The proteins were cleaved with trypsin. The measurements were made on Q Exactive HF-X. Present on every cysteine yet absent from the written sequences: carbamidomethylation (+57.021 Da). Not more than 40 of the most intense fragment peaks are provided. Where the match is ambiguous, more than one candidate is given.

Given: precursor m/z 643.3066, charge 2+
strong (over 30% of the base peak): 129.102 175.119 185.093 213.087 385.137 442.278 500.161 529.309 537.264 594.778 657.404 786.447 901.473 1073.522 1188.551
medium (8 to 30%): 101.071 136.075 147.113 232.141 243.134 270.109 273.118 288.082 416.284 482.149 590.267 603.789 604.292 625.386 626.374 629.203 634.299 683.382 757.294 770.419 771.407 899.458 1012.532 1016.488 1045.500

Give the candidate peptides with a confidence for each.
PDGDDEKSPIGR, 99%

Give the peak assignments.
175.12,y1
185.09,a2
213.09,b2
232.14,y2
270.11,b3
288.08,int(DGD)
385.14,b4
442.28,y4
482.15,b5-H2O
500.16,b5
529.31,y5
537.26,y10(2+)
594.78,y11(2+)
629.20,b6
634.30,p-H2O(2+)
657.40,y6
757.29,b7
786.45,y7
901.47,y8
1073.52,y10
1188.55,y11

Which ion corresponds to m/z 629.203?
The identity of the m/z 629.203 peak is b6: the first 6 residues (PDGDDE), charge 1+.

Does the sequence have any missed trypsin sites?
Total missed: 1 (after K7).